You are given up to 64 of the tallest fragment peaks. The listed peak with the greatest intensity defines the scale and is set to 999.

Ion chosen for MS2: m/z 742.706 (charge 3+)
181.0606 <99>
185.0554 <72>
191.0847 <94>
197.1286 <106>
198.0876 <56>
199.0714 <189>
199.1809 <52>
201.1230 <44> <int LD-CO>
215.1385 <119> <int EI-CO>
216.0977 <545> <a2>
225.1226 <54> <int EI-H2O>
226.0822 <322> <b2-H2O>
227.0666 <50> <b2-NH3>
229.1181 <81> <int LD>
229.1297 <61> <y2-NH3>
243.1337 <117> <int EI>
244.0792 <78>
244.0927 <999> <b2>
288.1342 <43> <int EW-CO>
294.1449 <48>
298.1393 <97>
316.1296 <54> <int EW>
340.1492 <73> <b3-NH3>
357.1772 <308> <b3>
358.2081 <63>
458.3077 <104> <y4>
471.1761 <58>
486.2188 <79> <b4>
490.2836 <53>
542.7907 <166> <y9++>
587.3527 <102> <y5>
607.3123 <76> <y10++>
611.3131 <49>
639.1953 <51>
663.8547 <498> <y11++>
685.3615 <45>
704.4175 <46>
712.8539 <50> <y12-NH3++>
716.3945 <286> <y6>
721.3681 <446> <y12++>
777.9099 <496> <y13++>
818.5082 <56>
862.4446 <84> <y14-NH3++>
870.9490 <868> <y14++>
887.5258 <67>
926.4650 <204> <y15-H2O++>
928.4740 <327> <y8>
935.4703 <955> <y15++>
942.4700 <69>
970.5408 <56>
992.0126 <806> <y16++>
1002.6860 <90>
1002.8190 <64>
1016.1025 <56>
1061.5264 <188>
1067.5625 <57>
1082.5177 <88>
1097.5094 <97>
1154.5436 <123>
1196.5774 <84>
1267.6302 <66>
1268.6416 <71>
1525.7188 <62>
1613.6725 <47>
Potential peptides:
#1 NEIEWLDLERPDEELVAR (high)
Elemental formula: C97H152N26O34
Share of listed intensity explained: 76%
From protein: CBS domain protein (CT2000, Q8KAZ8)
Residues: 224-241
Species: Chlorobaculum tepidum
Stretches of unproven order: N1-E2, P11-D12, L15-R18

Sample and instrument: Species sampled: Chlorobaculum tepidum TLS. Conditions of this sample: material: whole cell lysate; time: 40 hours post incubation. enzyme=trypsin. Frag. method: HCD.